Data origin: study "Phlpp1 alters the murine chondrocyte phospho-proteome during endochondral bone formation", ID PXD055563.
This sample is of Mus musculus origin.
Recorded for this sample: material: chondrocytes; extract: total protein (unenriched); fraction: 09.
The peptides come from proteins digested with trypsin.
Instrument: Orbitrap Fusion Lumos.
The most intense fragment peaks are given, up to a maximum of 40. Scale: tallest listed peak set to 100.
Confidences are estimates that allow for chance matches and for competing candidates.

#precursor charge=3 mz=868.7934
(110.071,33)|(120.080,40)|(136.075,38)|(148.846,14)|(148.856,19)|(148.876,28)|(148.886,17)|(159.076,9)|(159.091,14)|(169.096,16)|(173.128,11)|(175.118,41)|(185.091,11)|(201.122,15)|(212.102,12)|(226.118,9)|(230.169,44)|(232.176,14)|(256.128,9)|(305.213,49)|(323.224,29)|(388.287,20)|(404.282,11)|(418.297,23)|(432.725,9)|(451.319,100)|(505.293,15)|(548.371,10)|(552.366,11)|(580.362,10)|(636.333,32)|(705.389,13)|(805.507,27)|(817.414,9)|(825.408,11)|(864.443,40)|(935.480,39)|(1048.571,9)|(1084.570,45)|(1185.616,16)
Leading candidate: [TMTpro]-AEMIDALANSVTPAVSVNNEVR, good, 90%
Molecular formula: C104[13C]7H187N29[15N]2O38S | Calculated monoisotopic mass: 2603.3550 Da | Matched intensity: 32% | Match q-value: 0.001 | Neutral mass: 2603.358 Da | Order taken from the database: A1-E2, I4-D5, A8-V11, P13-V15, S16-V21
Peak identities:
- y1, 175.118
- intact tag, 305.213
- b2, 505.293
- b3, 636.333
- y7, 817.414
- b5, 864.443
- b6, 935.480
- b7, 1048.571
- y10, 1084.570
- y11, 1185.616